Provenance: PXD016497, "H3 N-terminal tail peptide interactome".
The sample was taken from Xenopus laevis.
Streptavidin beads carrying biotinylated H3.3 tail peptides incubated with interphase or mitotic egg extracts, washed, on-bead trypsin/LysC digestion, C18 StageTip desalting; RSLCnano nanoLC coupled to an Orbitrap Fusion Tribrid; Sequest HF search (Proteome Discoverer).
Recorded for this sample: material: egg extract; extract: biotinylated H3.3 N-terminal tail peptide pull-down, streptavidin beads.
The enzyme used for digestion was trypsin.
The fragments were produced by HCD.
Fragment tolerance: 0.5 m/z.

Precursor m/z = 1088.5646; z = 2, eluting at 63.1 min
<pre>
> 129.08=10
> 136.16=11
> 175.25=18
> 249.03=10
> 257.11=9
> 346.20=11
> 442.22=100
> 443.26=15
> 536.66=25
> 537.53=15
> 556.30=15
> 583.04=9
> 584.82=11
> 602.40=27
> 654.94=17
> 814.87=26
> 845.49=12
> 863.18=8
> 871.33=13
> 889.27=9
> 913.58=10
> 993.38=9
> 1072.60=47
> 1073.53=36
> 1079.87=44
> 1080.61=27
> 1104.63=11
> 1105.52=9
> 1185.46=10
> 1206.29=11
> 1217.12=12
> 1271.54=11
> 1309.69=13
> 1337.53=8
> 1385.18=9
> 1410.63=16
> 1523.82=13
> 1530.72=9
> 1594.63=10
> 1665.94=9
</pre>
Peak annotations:
- imm Y, 136.16
- y1, 175.25
- a2, 249.03
- b3-18, 346.20
- y14(2+), 814.87
- b8-17 or y15(2+), 871.33
- y9, 1072.60
- y9+i, 1073.53
- prec-18(2+), 1079.87
- b10, 1104.63
- b10+i, 1105.52
- b12-18 or y11-17, 1271.54
- b14 or y13, 1530.72
Proposed peptide: IYSANPELTDGQIQAMLRR (probable, 90%)
Molecular formula: C93H154N28O30S; Calculated monoisotopic mass: 2175.1106 Da; Matched intensity: 37%; Organism: Xenopus laevis